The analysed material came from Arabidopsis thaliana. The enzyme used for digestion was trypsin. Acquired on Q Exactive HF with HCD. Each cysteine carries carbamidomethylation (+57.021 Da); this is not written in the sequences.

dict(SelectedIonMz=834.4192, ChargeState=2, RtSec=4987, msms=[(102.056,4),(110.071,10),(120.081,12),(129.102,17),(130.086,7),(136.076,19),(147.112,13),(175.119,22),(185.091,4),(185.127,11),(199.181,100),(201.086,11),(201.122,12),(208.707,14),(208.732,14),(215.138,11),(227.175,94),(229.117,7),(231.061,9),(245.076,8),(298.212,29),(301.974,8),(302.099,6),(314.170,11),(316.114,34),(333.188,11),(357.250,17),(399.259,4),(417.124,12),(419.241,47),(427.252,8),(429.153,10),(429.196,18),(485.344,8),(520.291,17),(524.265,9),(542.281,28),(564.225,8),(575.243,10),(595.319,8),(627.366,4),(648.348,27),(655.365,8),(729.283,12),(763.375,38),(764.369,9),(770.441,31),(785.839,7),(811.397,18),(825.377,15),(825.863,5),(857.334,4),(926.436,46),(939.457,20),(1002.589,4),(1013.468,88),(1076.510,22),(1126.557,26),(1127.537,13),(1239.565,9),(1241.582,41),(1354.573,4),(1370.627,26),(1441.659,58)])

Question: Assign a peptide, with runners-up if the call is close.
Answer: ILAEDLSYDQTPFR
Confidence: very high

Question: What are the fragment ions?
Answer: 199.181 a2, 227.175 b2, 1013.468 y8, 1441.659 y12, 419.241 y3, 926.436 y7, 1241.582 y10, 763.375 y6, 316.114 internal AED, 298.212 b3, 542.281 b5, 648.348 y5, 1126.557 y9, 1370.627 y11, 175.119 y1, 136.076 Y immonium, 429.196 internal LAED, 520.291 y4, 201.122 internal LS, 120.081 F immonium, 185.127 internal LA, 201.086 internal AE, 314.170 internal LAE, 524.265 b5-H2O, 245.076 internal ED, 427.252 b4, 655.365 b6, 229.117 internal DL, 399.259 a4, 102.056 E immonium

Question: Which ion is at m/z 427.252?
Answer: Identity of m/z 427.252: b4 - the first 4 residues (ILAE), charge 1+.